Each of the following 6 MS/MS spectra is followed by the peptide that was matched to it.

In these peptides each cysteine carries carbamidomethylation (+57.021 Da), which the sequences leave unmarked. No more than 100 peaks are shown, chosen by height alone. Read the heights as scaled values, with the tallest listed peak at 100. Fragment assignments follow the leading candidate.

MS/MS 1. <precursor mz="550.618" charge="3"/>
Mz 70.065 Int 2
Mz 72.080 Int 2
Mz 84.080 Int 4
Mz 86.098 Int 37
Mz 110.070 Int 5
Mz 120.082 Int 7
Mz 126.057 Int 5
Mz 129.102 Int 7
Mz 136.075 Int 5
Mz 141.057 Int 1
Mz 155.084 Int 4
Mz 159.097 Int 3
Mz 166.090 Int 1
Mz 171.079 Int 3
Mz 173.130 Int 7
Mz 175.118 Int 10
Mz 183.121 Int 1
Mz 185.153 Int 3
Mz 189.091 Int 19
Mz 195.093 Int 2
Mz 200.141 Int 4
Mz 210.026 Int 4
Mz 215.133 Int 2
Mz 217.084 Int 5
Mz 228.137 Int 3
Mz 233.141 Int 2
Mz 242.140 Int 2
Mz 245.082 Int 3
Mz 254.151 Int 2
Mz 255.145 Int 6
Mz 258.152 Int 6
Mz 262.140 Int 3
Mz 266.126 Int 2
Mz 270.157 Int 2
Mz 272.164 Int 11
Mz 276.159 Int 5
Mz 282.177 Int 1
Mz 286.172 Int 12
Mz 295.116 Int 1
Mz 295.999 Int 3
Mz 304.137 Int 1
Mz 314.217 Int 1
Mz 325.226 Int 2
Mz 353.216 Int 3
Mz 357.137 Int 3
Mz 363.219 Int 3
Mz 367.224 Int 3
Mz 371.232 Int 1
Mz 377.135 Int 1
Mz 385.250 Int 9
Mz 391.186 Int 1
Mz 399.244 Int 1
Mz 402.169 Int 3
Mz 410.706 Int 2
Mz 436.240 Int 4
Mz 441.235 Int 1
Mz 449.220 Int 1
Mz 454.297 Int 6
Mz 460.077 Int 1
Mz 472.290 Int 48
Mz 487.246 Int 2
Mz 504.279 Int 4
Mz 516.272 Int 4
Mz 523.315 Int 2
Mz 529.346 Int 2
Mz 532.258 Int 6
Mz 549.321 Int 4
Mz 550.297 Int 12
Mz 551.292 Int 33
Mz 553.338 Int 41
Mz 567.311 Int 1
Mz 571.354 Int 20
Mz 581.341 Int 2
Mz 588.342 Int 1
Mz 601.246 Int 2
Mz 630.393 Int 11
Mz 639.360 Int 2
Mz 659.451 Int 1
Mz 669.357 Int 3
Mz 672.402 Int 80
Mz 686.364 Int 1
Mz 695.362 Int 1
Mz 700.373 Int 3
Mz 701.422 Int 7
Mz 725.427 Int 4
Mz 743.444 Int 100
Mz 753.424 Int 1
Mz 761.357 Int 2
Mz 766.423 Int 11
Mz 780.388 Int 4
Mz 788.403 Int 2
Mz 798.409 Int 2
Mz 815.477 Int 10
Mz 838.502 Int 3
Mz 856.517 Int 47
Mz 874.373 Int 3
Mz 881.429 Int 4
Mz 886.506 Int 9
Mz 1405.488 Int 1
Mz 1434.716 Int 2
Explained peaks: 70.065 = immonium P; 72.080 = immonium V; 86.098 = immonium L/I; 171.079 = b(2)-H2O; 175.118 = y(1); 189.091 = b(2); 228.137 = y(4)-NH3++; 255.145 = y(2)-NH3; 272.164 = y(5)++; 385.250 = y(3); 472.290 = y(4)
Call: STQMESTRVSASLPR, probability 0.85
Mods: none | Bond coverage: 5 of 14 | Precursor neutral mass: 1648.832 Da | Stretches of unproven order: S1-T2, Q3-S10, L13-P14

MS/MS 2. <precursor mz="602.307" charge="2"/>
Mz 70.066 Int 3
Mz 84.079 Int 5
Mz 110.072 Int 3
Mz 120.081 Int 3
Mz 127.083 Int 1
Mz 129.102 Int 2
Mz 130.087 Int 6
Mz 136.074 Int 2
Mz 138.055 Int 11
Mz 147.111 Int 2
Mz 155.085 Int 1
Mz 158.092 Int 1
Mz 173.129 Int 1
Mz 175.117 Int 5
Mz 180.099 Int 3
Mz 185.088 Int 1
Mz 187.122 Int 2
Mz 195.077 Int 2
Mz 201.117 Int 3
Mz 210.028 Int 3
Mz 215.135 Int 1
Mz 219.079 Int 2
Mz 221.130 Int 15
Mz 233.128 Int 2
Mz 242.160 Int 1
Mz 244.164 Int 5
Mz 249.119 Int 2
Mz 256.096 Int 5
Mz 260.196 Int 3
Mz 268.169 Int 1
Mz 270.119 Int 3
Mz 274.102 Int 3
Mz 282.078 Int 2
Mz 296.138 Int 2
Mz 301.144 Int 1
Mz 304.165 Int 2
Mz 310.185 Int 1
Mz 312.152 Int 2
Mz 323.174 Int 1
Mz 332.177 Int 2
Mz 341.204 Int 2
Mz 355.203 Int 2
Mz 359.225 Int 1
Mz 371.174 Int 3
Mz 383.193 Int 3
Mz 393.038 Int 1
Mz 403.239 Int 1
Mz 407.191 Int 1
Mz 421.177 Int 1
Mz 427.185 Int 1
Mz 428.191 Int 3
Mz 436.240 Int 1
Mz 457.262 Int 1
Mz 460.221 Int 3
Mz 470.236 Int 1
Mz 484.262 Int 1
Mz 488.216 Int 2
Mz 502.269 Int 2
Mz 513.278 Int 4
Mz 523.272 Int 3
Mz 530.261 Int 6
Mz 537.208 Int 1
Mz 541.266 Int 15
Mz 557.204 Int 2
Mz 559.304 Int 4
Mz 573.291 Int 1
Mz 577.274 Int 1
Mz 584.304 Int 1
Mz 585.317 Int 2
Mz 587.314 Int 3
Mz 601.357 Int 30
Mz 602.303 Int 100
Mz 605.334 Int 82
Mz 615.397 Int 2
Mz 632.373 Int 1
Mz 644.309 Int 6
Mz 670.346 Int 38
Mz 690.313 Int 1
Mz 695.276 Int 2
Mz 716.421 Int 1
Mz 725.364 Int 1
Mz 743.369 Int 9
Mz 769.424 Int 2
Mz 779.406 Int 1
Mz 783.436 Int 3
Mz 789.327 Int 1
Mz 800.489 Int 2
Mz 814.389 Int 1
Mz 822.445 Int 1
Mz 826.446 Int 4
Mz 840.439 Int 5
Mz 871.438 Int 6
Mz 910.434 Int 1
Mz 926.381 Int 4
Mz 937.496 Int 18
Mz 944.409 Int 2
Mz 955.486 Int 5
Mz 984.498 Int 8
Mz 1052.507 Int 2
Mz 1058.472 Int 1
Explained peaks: 84.079 = immonium K-NH3; 110.072 = immonium H; 120.081 = immonium F; 129.102 = y(1)-H2O; 130.087 = y(1)-NH3; 147.111 = y(1); 221.130 = a(2); 249.119 = b(2); 260.196 = y(2); 602.303 = p++; 632.373 = y(6); 769.424 = y(7); 826.446 = y(8); 944.409 = b(9); 955.486 = y(9)
Call: TFEGHDASVLK, probability 0.90
Mods: none | Bond coverage: 6 of 10 | Precursor neutral mass: 1202.599 Da | Stretches of unproven order: T1-F2, D6-V9

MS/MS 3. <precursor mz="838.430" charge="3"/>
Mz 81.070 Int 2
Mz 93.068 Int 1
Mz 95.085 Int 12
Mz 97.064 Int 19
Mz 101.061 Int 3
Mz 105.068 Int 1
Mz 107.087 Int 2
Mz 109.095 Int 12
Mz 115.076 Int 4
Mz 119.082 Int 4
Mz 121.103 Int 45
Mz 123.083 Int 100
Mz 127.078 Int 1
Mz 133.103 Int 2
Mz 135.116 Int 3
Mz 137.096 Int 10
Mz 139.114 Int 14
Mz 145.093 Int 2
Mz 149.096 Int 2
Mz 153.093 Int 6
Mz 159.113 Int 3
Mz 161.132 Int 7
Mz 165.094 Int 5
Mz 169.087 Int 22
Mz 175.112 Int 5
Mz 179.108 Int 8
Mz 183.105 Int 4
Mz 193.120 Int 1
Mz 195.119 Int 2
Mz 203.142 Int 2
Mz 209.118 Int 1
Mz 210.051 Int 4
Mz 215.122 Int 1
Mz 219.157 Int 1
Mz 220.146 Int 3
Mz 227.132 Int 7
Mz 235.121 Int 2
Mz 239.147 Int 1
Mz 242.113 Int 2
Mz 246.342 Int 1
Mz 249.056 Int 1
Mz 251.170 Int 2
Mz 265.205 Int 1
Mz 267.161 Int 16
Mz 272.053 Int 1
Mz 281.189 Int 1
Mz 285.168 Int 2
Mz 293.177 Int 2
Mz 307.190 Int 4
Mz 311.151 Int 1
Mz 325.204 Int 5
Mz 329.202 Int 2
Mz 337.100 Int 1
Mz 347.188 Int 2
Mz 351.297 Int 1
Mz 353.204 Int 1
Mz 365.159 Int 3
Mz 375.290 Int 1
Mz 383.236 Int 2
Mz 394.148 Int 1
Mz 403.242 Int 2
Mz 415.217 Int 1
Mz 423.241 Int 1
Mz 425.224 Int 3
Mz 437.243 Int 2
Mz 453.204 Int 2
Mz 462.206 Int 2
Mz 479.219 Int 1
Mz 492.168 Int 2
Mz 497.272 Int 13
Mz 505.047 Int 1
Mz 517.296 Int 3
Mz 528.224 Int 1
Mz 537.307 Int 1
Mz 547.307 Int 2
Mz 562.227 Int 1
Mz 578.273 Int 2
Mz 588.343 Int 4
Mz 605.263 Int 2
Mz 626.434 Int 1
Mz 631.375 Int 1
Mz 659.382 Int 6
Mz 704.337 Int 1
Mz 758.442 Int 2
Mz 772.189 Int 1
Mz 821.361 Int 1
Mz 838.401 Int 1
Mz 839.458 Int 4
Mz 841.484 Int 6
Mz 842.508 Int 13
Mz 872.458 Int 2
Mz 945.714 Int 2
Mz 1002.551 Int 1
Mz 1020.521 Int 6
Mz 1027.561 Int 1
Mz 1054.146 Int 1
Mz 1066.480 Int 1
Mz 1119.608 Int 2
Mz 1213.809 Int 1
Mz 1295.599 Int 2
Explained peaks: 285.168 = y(2)-H2O; 492.168 = b(4); 517.296 = y(4); 588.343 = y(5); 605.263 = b(5); 659.382 = y(6); 758.442 = y(7); 872.458 = y(16)-H2O++; 1002.551 = y(18)-H2O++; 1020.521 = y(9); 1066.480 = b(9); 1119.608 = y(10); 1295.599 = b(11)
Call: M[Oxidation]SEQIFTNVTQVVDFVAATLQR, probability 0.90
Mods: oxidation on M1 | Bond coverage: 10 of 21 | Precursor neutral mass: 2512.268 Da | Stretches of unproven order: M1-Q4, F6-V9, T10-Q11, D14-F15, T19-R22

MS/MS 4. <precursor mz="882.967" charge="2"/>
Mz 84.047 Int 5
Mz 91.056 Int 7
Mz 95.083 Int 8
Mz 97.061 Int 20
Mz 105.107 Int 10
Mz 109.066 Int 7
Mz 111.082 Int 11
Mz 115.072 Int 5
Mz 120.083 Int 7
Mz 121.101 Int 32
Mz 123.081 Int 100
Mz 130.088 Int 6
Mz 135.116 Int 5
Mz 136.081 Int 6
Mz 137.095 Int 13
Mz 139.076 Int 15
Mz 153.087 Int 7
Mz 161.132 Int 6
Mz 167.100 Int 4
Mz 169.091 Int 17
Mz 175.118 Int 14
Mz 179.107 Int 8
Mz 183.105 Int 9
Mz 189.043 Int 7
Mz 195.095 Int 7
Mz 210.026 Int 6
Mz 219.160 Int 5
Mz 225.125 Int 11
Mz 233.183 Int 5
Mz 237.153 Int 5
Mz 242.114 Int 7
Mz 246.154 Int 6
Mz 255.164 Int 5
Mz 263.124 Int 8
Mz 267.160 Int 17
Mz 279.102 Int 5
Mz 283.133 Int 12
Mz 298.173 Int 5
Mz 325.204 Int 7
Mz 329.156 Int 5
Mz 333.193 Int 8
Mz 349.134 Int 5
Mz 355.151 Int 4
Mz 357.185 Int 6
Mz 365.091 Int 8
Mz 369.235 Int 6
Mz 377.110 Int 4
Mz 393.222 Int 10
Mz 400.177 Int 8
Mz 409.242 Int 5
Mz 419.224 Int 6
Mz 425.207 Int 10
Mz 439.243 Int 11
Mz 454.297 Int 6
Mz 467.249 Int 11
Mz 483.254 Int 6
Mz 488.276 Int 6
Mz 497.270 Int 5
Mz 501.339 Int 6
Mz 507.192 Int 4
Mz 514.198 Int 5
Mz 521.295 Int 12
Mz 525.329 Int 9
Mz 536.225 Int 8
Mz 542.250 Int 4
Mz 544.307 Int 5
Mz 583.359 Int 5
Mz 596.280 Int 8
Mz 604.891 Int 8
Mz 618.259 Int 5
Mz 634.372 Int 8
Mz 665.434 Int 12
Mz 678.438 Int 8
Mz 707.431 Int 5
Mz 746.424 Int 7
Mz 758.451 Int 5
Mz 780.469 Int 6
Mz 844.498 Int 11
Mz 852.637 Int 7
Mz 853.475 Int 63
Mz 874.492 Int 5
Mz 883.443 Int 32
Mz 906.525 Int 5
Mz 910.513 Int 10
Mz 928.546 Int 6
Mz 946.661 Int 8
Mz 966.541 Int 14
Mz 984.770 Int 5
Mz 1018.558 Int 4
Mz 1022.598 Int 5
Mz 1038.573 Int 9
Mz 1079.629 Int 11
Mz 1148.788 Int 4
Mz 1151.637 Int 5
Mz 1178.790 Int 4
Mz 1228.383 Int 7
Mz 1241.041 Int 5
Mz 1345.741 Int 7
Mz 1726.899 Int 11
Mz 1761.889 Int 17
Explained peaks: 120.083 = immonium F; 175.118 = y(1); 242.114 = b(3)-H2O; 246.154 = y(2); 393.222 = y(3); 634.372 = y(5); 910.513 = y(7); 1038.573 = y(8); 1151.637 = y(9)
Call: ATSPADALQYLLQFAR, probability 0.90
Mods: none | Bond coverage: 7 of 15 | Precursor neutral mass: 1763.919 Da | Stretches of unproven order: A1-A7, Y10-L11, L12-Q13

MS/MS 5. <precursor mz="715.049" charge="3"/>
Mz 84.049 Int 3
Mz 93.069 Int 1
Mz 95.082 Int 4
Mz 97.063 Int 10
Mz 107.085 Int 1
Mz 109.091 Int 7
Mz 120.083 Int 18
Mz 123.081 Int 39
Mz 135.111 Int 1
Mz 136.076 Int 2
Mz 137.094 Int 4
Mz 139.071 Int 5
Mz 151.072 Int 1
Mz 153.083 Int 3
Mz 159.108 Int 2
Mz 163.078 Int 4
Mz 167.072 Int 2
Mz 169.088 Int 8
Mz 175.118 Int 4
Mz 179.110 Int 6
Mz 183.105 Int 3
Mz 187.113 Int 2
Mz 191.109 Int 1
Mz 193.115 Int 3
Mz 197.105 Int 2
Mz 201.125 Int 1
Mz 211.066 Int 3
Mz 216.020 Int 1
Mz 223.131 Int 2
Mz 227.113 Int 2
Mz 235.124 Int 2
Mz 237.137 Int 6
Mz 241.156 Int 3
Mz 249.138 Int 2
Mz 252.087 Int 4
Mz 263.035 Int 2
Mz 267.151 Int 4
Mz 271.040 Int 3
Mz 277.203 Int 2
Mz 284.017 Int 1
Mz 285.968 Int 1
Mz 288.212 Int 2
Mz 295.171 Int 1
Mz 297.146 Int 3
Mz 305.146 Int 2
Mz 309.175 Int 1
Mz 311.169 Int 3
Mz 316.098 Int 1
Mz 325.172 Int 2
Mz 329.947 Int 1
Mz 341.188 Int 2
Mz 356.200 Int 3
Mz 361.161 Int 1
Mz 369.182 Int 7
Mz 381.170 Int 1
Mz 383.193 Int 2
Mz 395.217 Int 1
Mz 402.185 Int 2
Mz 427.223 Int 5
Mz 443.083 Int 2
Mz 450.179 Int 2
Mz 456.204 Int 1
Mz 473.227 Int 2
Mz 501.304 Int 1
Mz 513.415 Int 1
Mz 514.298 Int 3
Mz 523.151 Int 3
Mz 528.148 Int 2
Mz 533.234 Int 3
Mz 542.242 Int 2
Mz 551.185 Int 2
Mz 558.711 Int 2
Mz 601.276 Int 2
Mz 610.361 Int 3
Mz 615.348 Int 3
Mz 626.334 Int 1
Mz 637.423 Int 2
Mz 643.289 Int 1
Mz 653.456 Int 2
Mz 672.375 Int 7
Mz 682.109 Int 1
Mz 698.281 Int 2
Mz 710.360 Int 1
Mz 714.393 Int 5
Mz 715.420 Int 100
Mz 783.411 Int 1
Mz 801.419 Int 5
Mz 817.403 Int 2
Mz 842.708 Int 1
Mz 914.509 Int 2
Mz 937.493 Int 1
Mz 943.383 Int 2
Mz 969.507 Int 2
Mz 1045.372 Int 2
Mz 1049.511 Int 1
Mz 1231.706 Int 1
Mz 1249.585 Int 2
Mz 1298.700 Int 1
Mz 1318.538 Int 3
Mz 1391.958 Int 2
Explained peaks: 120.083 = immonium F; 175.118 = y(1); 249.138 = y(4)-NH3++; 514.298 = y(4); 615.348 = y(5); 672.375 = y(6); 710.360 = b(7)-NH3; 783.411 = y(7)-H2O; 801.419 = y(7); 914.509 = y(8); 969.507 = b(9)
Call: LNSNNALIEFLLEGTPEIR, probability 0.90
Mods: none | Bond coverage: 7 of 18 | Precursor neutral mass: 2142.125 Da | Stretches of unproven order: L1-E9, F10-L11, P16-I18

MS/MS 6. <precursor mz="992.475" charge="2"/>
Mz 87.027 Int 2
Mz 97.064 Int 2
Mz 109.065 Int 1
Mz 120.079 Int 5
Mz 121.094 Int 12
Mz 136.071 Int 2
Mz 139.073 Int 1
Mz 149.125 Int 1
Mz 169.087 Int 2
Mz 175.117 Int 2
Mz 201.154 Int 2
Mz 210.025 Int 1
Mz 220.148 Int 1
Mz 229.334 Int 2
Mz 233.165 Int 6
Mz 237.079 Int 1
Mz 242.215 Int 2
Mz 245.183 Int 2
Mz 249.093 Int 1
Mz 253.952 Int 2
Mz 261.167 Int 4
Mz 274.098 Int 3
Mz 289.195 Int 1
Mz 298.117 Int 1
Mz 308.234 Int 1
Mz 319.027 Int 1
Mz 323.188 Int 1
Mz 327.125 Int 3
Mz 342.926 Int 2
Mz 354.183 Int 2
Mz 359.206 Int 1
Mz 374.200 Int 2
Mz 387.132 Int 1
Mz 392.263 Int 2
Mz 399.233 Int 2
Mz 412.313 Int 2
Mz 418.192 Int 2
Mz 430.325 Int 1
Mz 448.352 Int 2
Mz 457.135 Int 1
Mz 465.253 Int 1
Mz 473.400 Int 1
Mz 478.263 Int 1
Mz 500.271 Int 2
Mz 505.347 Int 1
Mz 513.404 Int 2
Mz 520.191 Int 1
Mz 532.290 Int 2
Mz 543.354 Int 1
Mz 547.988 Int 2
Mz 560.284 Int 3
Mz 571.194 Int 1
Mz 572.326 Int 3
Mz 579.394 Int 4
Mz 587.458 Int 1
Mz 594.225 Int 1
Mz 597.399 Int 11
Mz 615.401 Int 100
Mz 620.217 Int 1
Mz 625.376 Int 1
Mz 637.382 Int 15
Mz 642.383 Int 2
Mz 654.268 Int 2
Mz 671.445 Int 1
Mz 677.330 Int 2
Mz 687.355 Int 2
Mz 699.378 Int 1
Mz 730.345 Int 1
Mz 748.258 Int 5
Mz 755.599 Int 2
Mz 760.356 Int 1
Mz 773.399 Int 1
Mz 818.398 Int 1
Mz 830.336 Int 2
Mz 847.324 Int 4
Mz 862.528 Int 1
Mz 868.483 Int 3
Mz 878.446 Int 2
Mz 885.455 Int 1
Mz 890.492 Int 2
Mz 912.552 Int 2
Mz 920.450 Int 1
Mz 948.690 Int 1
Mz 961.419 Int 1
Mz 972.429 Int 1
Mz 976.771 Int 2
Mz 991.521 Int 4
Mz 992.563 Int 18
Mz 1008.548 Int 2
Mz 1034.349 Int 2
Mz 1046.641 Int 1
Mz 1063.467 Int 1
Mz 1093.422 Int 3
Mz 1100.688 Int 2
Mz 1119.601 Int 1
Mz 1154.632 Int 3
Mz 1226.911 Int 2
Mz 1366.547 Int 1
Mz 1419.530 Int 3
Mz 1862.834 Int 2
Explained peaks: 120.079 = immonium F; 245.183 = y(2); 505.347 = y(4); 748.258 = b(6); 847.324 = b(7); 1093.422 = b(9); 1119.601 = y(10)-H2O; 1366.547 = b(12)
Call: M[Oxidation]QDDNQVM[Oxidation]VSEGIIFLI, probability 0.90
Mods: oxidation on M1 and oxidation on M8 | Bond coverage: 6 of 16 | Precursor neutral mass: 1982.935 Da | Stretches of unproven order: M1-Q6, M8-V9, S10-G12, I14-F15

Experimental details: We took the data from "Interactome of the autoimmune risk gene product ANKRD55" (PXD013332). Sample origin: Homo sapiens. Recorded for this sample: strain: HEK293; material: cells; genotype: overexpression of FLAG-ANKRD55 isoform 001; extract: total protein extract, FLAG immunoprecipitate; method: nanoLC-MS/MS, LTQ Orbitrap XL, DDA CID. The proteins underwent trypsin digestion. The fragmentation method was CID.